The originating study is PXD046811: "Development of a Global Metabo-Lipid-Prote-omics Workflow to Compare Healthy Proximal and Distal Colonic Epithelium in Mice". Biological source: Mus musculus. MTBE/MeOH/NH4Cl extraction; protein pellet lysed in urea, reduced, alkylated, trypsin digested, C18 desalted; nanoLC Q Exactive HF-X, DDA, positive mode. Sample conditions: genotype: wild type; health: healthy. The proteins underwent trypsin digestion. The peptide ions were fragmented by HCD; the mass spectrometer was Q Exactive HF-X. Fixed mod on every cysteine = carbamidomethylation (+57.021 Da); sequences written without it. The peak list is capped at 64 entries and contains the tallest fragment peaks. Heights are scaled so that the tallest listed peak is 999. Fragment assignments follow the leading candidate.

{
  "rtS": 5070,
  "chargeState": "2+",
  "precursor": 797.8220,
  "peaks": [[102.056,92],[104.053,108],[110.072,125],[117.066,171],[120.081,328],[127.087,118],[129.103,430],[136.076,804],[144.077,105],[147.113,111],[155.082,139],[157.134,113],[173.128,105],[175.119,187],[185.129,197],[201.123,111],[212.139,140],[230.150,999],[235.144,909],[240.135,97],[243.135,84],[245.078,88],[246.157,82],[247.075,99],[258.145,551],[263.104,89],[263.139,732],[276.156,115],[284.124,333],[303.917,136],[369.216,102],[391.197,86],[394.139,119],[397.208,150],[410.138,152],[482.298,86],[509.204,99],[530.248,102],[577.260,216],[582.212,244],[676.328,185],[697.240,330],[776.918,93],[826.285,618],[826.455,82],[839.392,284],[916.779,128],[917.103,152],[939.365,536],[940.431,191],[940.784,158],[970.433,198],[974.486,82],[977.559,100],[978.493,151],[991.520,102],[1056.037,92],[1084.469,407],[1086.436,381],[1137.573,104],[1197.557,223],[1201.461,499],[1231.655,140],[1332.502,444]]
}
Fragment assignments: 175.12 (y1+); 582.21 (y4+); 697.24 (y5+); 826.29 (y6+); 939.37 (y7+); 1086.44 (y8+); 1201.46 (y9+); 1332.50 (y10+); 263.14 (b2+); 509.20 (b4+); 235.14 (a2+); 243.14 (int(LE)); 245.08 (int(ED)); 247.08 (int(MD)); 263.10 (int(DF)); 410.14 (int(YMD)); 102.06 (E immonium); 104.05 (M immonium); 120.08 (F immonium); 136.08 (Y immonium)
Call: VYMDFLEDCCSR
Posterior probability: 0.99
Calculated mass: 1593.6262 Da | Precursor error: +2.0 ppm | Backbone bonds with an ion: 8 of 11 | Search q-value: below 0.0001 | Source protein: Afamin (Afm, O89020) | Residues: 376-387 | Residues the ladder does not order: V1-Y2, C9-S11